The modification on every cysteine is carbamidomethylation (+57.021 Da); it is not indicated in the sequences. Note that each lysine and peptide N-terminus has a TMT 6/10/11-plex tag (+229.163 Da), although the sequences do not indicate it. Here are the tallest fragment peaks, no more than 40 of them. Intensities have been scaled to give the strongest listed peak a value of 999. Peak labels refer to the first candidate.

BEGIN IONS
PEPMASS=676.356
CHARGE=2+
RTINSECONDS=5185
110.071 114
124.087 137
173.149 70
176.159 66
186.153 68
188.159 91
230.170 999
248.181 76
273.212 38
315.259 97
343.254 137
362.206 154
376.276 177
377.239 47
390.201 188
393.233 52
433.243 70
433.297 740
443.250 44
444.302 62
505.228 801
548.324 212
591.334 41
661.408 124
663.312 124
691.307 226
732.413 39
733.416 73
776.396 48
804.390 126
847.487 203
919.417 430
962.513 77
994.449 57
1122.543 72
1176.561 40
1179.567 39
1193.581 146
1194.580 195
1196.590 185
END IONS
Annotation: 376.276 = y1+ | 433.297 = y2+ | 548.324 = y3+ | 661.408 = y4+ | 847.487 = y5+ | 962.513 = y6+ | 390.201 = b1+ | 505.228 = b2+ | 691.307 = b3+ | 804.390 = b4+ | 919.417 = b5+ | 362.206 = a1+ | 663.312 = a3+ | 776.396 = a4+ | 230.170 = cleaved tag
Peptide candidates:
#1 CDWLDGK - high, 99%
Chemical formula: C54[13C]8H96N12[15N]2O17S | Matched intensity: 69% | Cleavages seen: 6 of 6 | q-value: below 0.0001 | Measured neutral mass: 1350.697 Da | Order taken from the database: none

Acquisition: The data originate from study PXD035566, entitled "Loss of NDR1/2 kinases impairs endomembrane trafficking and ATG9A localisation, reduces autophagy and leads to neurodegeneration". The sample originates from Mus musculus. Sample conditions: strain: C57BL/6J background; material: hippocampus; time: postnatal day 20; extract: total proteome (phospho-enrichment flow-through), high-pH reversed-phase fraction; tmt mix: 5 control and 5 Ndr1/2 double knockout hippocampi; fraction: high-pH fraction 4. Enzyme used for proteolysis: trypsin. Fragment spectra were generated by HCD and measured on Orbitrap Eclipse.